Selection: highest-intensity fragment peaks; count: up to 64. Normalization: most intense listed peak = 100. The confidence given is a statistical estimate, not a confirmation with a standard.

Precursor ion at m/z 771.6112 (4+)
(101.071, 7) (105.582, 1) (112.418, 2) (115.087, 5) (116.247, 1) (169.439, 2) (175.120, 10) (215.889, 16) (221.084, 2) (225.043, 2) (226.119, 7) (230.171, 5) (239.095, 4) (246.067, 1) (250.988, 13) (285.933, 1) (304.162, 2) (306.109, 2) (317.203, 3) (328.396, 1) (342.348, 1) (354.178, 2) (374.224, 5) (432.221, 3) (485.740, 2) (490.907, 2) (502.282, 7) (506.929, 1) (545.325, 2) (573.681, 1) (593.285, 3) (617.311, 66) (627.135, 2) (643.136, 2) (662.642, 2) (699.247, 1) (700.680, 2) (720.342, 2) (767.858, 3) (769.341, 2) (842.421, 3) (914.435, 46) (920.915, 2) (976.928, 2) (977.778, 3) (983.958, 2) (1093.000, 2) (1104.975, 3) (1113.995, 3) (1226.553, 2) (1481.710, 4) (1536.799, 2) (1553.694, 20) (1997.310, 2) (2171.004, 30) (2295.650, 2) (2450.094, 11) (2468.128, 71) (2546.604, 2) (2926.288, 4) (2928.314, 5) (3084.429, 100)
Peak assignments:
b4: 617.311
y7: 914.435
y19-NH3: 2450.094
y1: 175.120
imm(Q): 101.071
b3: 502.282
cleaved tag: 230.171
b2: 374.224
y9++: 593.285
y3: 432.221
b1: 317.203
b6: 842.421
int(PQQ): 354.178
y15-H2O++: 983.958
y2: 304.162
y11+++: 490.907
Proposed peptide: (+229.16)-SGQDPQQEQEQERERDPQQEQER (99%)
Modified residues: a TMT 6/10/11-plex tag on the N-terminus | Calculated monoisotopic mass: 3082.4139 Da | Intensity explained: 34% | Bond coverage: 11 of 22 | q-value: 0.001 | Source protein: Tether containing UBX domain for GLUT4 (ASPSCR1, Q9BZE9) | Observed mass: 3082.416 Da

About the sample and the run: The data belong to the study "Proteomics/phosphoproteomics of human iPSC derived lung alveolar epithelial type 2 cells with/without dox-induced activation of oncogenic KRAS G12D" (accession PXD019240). In terms of species, the sample is from Homo sapiens. The sample: strain: iPSC line with NKX2-1 GFP and SFTPC tdTomato reporters; material: iPSC-derived alveolar epithelial type 2 cells; genotype: doxycycline-inducible KRAS G12D in AAVS1; extract: whole proteome; tmt mix: doxycycline vs vehicle. The proteins underwent trypsin digestion. Measurements were performed with Q Exactive HF-X as the instrument. Fragment m/z values are singly charged equivalents where a charge could be assigned, and as recorded otherwise.